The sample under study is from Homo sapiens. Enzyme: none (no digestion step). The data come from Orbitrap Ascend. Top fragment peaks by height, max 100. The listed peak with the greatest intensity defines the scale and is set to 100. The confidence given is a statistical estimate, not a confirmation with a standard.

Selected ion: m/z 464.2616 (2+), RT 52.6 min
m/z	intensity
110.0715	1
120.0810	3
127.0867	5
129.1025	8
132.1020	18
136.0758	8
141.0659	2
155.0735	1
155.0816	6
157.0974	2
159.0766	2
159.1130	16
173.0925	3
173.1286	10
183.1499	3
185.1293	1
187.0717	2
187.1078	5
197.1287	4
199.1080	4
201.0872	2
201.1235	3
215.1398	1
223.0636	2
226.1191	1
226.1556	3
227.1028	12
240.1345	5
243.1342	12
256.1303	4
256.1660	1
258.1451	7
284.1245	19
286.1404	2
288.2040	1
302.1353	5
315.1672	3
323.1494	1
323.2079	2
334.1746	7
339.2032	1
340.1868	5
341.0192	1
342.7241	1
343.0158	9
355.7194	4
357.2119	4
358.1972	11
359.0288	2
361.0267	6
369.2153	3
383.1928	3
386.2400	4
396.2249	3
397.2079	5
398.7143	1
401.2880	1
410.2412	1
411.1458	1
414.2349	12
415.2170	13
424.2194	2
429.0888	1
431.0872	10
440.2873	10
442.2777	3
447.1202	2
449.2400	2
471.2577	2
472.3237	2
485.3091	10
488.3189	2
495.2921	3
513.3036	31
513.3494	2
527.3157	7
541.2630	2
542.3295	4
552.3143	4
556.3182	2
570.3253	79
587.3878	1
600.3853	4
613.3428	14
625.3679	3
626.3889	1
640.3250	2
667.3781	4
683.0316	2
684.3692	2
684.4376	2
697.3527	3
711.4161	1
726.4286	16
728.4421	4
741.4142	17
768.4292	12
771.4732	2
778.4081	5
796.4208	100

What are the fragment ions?
127.0867 [int GP-CO] | 129.1025 [int GV-CO] | 132.1020 [y1] | 155.0816 [int GP] | 157.0974 [int GV] | 159.0766 [int EG-CO] | 187.0717 [int EG] | 199.1080 [b4-NH3^2] | 227.1028 [int PE] | 240.1345 [b2-H2O] | 243.1342 [y2-H2O] | 256.1660 [int GVV] | 258.1451 [b2] | 284.1245 [int GPE] | 286.1404 [int EGV] | 315.1672 [b3] | 340.1868 [y3-H2O] | 358.1972 [y3] | 383.1928 [int VGPE] | 386.2400 [a4] | 396.2249 [b4-H2O] | 397.2079 [b4-NH3] | 398.7143 [b8^2] | 414.2349 [b4] | 415.2170 [y4] | 485.3091 [a5] | 495.2921 [b5-H2O] | 513.3036 [b5] | 542.3295 [a6] | 552.3143 [b6-H2O] | 570.3253 [b6] | 667.3781 [b7] | 768.4292 [a8] | 778.4081 [b8-H2O] | 796.4208 [b8]

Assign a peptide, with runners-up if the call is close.
#1 KEGVVGPEL (prob. 99%)

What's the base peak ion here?
m/z 796.4208 is identified as b8, representing the first 8 residues (KEGVVGPE), charge 1+.